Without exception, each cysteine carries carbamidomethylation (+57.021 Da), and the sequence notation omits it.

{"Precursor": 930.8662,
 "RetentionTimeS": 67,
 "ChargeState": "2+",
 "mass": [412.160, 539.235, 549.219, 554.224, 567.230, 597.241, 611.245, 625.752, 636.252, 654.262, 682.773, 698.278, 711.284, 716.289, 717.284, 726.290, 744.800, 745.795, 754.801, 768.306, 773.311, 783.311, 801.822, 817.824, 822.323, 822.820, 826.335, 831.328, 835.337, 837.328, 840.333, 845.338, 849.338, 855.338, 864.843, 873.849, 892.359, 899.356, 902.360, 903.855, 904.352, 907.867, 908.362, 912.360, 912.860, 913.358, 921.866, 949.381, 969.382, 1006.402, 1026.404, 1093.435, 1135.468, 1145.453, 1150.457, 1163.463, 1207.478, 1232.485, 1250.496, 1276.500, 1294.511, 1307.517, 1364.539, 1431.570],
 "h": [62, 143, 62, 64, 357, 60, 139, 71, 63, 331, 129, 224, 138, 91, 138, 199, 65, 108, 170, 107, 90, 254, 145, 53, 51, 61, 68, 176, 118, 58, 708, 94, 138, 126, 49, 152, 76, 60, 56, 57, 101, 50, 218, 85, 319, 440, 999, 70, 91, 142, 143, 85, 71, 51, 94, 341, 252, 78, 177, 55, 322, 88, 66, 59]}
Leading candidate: GGGSGGGHSGGSGGGHSGGSGGNY (almost certain)
Monoisotopic mass: 1859.7167 Da | Precursor mass error: +0.6 ppm | Explained intensity: 83% | Bond coverage: 23 of 23 | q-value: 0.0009 | From protein: Keratin, type I cytoskeletal 9 (KRT9, P35527)
Labelled peaks:
b7-H2O 412.160
a8 539.235
b8-H2O 549.219
y6 554.224
b8 567.230
y7 611.245
b17²⁺ 625.752
b9-H2O 636.252
b9 654.262
b19²⁺ 682.773
y8 698.278
b10 711.284
y17²⁺ 716.289
b20-H2O²⁺ 717.284
b20²⁺ 726.290
y18²⁺ 744.800
b21-H2O²⁺ 745.795
b21²⁺ 754.801
b11 768.306
y19²⁺ 773.311
b22²⁺ 783.311
y20²⁺ 801.822
b23-H2O²⁺ 831.328
y9 835.337
b12-H2O 837.328
b23²⁺ 840.333
y21²⁺ 845.338
b12 855.338
y22-H2O²⁺ 864.843
y22²⁺ 873.849
y10 892.359
y23²⁺ 902.360
b13 912.360
precursor-H2O²⁺ 921.866
y11 949.381
b14 969.382
y12 1006.402
b15 1026.404
y13 1093.435
a16 1135.468
b16-H2O 1145.453
y14 1150.457
b16 1163.463
y15 1207.478
b17-H2O 1232.485
b17 1250.496
y16-H2O 1276.500
y16 1294.511
b18 1307.517
b19 1364.539
y17 1431.570

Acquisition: The biological material was derived from Homo sapiens. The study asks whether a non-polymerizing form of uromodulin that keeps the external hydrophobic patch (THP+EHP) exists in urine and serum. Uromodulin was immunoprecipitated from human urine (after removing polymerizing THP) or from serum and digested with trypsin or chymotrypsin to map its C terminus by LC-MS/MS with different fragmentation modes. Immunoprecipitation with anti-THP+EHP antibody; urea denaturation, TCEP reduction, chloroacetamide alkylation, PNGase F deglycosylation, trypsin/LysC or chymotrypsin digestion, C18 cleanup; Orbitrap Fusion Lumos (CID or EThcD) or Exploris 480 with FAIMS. Experimental condition: method: Orbitrap Fusion Lumos, chymotrypsin digest, EThcD. Digestion: chymotrypsin. Fragmentation used: HCD.